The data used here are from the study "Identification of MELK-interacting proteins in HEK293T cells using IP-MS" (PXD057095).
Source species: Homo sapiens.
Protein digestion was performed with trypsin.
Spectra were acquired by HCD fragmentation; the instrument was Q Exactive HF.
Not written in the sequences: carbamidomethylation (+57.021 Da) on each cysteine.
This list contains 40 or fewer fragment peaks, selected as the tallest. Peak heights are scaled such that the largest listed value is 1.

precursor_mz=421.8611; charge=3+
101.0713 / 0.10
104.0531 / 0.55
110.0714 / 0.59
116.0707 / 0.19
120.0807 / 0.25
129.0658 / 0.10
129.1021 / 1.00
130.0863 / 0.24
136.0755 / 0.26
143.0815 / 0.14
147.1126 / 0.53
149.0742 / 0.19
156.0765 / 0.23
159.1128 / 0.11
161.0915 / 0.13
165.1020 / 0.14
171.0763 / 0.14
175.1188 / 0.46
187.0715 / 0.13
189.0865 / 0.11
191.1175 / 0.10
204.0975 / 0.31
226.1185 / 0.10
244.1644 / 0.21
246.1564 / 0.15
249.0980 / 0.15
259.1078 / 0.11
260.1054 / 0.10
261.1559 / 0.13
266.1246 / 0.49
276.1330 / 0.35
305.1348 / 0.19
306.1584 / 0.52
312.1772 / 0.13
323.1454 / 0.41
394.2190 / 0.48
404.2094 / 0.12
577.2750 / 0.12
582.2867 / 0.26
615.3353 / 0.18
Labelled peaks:
175.1188,y1 +R
312.1772,y2 +H
189.0865,b2 +ST
171.0763,b2-H2O
161.0915,a2
110.0714,H immonium
136.0755,Y immonium
Rank 1: STAGASGGAYEHR
Est. probability: 25%
Observed mass: 1262.561 Da